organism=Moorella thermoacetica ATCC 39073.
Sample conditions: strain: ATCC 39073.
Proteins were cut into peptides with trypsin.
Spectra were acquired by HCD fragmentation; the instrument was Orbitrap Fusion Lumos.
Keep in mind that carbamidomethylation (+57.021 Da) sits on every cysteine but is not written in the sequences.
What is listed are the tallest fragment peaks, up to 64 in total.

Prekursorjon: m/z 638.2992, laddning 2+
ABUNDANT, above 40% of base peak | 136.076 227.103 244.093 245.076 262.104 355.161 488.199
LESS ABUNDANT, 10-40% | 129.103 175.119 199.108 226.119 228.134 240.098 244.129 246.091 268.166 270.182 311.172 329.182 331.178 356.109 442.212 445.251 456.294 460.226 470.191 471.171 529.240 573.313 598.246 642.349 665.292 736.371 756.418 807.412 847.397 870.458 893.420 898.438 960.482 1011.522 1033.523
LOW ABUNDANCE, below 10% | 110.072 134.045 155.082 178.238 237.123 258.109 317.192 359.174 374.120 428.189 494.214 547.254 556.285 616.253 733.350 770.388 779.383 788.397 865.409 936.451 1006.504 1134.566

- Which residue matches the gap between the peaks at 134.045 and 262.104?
  Gap: 128.059 | Match: glutamine (Q) | Residue mass: 128.059

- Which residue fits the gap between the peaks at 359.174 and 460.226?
  The match is threonine (T): gap 101.052, residue mass 101.048.

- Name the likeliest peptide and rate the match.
  MGGLTSIQPEQD, probability 0.99

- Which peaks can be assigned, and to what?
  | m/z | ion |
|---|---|
| 134.045 | y1 |
| 228.134 | internal-GGL |
| 244.093 | y2-H2O |
| 245.076 | y2-NH3 |
| 246.091 | b3 |
| 262.104 | y2 |
| 311.172 | internal-SIQ-H2O |
| 329.182 | internal-SIQ |
| 331.178 | a4 |
| 355.161 | internal-QPE |
| 359.174 | b4 |
| 374.120 | y3-NH3 |
| 442.212 | b5-H2O |
| 460.226 | b5 |
| 470.191 | y4-H2O |
| 471.171 | y4-NH3 |
| 488.199 | y4 |
| 529.240 | b6-H2O |
| 547.254 | b6 |
| 598.246 | y5-H2O |
| 616.253 | y5 |
| 770.388 | b8-H2O |
| 788.397 | b8 |